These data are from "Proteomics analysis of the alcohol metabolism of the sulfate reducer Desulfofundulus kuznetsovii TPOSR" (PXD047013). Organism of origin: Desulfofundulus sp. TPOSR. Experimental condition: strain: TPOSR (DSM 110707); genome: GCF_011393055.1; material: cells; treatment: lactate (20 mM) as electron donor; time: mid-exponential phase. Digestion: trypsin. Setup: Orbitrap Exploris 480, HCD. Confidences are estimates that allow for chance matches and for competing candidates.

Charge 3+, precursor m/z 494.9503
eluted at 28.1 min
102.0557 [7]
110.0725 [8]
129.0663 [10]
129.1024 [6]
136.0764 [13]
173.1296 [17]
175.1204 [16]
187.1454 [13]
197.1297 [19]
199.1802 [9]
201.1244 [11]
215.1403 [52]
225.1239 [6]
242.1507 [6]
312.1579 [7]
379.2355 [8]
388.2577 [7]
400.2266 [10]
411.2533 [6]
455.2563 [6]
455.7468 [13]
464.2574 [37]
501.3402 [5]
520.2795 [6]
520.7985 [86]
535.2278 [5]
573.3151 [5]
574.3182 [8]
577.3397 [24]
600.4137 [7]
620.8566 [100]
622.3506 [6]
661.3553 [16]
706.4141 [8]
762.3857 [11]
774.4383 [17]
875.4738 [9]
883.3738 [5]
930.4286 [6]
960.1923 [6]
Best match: EISLLQEEIPRR (99%)
Elemental formula: C64H111N19O21 | Monoisotopic mass: 1481.8202 Da | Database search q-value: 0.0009 | Protein: Wadjet protein JetD C-terminal domain-containing protein (SAMN02745219_02382, A0A1M6INT8) | Position in protein: 167-178 | Residues whose order the peaks leave open: E1-I2, E7-R11
Identified fragments: {"y1 +R": 175.1204, "y6++": 400.2266, "y7++ +Q": 464.2574, "y8++ +L": 520.7985, "y9++ +L": 577.3397, "y10++ +S": 620.8566, "y7-NH3++": 455.7468, "b2-H2O": 225.1239, "b3-H2O": 312.1579, "a1": 102.0557, "a2": 215.1403, "internal IS-CO": 173.1296, "internal IS": 201.1244, "internal LQ": 242.1507}